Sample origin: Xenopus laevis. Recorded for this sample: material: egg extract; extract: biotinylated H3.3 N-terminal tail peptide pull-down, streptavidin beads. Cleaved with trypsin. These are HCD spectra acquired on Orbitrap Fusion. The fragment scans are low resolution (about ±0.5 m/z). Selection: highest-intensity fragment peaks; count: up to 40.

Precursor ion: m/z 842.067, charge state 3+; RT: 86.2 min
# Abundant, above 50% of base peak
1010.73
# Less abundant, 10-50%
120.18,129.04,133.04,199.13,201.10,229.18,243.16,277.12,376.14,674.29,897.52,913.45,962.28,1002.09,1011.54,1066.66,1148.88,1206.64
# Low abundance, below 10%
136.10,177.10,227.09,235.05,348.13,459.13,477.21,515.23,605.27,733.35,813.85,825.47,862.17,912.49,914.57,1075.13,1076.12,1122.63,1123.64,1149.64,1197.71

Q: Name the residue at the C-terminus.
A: K, lysine.

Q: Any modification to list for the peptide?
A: The answer is no.

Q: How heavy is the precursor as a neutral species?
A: 2523.179 Da, calculated as (m/z − 1.00728) × 3.

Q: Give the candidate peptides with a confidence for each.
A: IDFEPEASEELDRFLQEQNSK (99%)

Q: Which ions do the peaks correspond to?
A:
1010.73  y17^2
674.29  y17^3
229.18  b2
897.52  y15^2
1148.88  y19^2
376.14  b3
201.10  a2
962.28  y16^2
129.04  y1-H2O
120.18  immonium F
1075.13  y18^2
862.17  y14^2
477.21  a4
733.35  y6
605.27  y5
459.13  y4-NH3

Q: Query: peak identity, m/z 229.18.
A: At m/z 229.18 the ion is b2, which denotes the first 2 residues (ID), charge 1+.

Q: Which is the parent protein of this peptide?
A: Chromatin assembly factor 1 subunit A-A (chaf1a-a, Q98TA5), residues 426 to 446 (not unique: other genes encoding it, 1).

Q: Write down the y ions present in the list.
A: y5, y6, y14, y15, y16, y17, y18 and y19.

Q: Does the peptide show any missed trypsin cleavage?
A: Missed cleavage count: 1; located after R13.